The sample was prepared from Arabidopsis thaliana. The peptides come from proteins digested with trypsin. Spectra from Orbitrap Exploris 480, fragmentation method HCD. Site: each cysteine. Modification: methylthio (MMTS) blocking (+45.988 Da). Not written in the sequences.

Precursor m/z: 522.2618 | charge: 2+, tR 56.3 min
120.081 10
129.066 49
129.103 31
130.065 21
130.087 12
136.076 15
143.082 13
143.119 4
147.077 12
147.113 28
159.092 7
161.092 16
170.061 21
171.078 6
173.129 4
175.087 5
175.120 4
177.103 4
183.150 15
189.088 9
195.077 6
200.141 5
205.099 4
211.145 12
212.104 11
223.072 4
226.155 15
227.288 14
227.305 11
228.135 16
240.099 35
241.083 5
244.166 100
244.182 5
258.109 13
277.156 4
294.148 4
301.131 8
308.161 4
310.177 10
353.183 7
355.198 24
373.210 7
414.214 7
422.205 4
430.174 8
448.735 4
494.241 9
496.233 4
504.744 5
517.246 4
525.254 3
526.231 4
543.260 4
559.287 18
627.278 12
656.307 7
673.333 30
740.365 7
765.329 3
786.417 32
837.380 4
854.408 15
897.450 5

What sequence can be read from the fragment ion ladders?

Precursor: m/z 522.2618; charge: 2+; neutral mass: 1042.509 Da.

Beginning at water plus a proton (19.018), read the y ions from the C-terminus:
y1 147.113: +128.095 = K
y2 244.166: +97.053 = P
y3 373.210: +129.044 = E
y4 559.287: +186.077 = W
y5 673.333: +114.046 = N
y6 786.417: +113.084 = L/I
From the last y ion to the intact peptide (MH+): 257.10 = a gap consistent with A + W, or E + Q

Reading, N- to C-terminus: {257.10}LNWEPK (unresolved stretches are given as masses). Leu and Ile weigh the same, so both are written L.

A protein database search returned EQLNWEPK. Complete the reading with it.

- EQ: calculated 257.101, observed 257.10
Its calculated mass is 1042.508 Da, and the precursor gives 1042.509.

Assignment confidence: 0.99
Annotated peaks: y1-H2O = 129.103; y1-NH3 = 130.087; y1 = 147.113; immonium W = 159.092; LN-CO internal = 200.141; y2-H2O = 226.155; LN internal = 228.135; b2-H2O = 240.099; b2-NH3 = 241.083; y2 = 244.166; b2 = 258.109; NW internal = 301.131; b3-H2O = 353.183; y3-H2O = 355.198; y3 = 373.210; LNW internal = 414.214; NWE internal = 430.174; y7-H2O++ = 448.735; LNWE internal = 543.260; y4 = 559.287; y5-NH3 = 656.307; y5 = 673.333; y6 = 786.417; y7-NH3 = 897.450